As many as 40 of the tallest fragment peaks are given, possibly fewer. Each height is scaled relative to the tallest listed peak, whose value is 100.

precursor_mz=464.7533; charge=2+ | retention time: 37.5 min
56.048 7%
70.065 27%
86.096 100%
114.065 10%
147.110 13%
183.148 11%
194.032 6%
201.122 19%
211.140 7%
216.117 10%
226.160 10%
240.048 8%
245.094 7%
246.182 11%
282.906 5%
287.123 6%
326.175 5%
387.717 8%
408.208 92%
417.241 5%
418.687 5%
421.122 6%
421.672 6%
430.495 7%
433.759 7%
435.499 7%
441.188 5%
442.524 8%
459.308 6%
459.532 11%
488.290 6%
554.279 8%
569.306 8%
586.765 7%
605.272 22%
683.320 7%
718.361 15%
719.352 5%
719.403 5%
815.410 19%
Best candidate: IPLDDEVK, 0.99
PTMs: none
Explained intensity: 62%
Backbone bonds with an ion: 6 of 7
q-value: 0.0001
From protein: Transcriptional regulator (HFX_1482, I3R4N0)
Taxon: Haloferax mediterranei
Precursor neutral mass: 927.492 Da
Marked peaks:
mz,ion
86.096,immonium L/I
408.208,y7(2+)
70.065,immonium P
605.272,y5
815.410,y7
718.361,y6
147.110,y1
246.182,y2
183.148,a2
554.279,b5
683.320,b6
211.140,b2

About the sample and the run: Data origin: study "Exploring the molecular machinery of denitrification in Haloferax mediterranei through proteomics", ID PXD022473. Organism(s): Haloferax mediterranei ATCC 33500. The proteins underwent trypsin digestion. Precursors were fragmented using CID.